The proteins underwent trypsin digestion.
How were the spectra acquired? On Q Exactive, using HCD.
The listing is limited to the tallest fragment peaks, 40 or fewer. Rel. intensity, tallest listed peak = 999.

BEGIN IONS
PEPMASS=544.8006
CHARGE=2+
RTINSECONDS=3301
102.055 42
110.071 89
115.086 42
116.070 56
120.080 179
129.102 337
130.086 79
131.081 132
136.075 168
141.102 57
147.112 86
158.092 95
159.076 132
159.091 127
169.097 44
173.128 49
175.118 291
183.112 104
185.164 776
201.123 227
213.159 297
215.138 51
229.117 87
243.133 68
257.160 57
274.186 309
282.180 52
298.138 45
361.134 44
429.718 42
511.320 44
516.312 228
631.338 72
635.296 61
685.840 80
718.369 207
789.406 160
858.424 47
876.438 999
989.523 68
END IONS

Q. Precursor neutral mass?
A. Using (m/z − 1.00728) × 2, the mass is 1087.587 Da.

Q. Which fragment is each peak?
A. y1 = 175.118, y2 = 274.186, y4 = 516.312, y5 = 631.338, y6 = 718.369, y7 = 789.406, y8 = 876.438, y9 = 989.523, b2 = 213.159, y1-NH3 = 158.092, y2-NH3 = 257.160, y8-H2O = 858.424, y8-H2O^2+ = 429.718, b3-H2O = 282.180, a2 = 185.164, int(SA-CO) = 131.081, int(SA) = 159.076, int(LS-CO) = 173.128, int(LS-H2O) = 183.112, int(LS) = 201.123, int(LE-CO) = 215.138, int(DL) = 229.117, int(LE) = 243.133, int(SASD) = 361.134, immonium E = 102.055

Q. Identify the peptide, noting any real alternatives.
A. VLSASDLEVR
Assignment confidence: 99%
Other candidates: -

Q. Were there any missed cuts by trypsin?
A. Missed sites: 0.

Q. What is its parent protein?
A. Coatomer subunit beta (Bma-copb-1, A0A1P6BLV5), residues 329 to 338.

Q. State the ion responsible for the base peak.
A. m/z 876.438 is y8: the last 8 residues (SASDLEVR), charge 1+.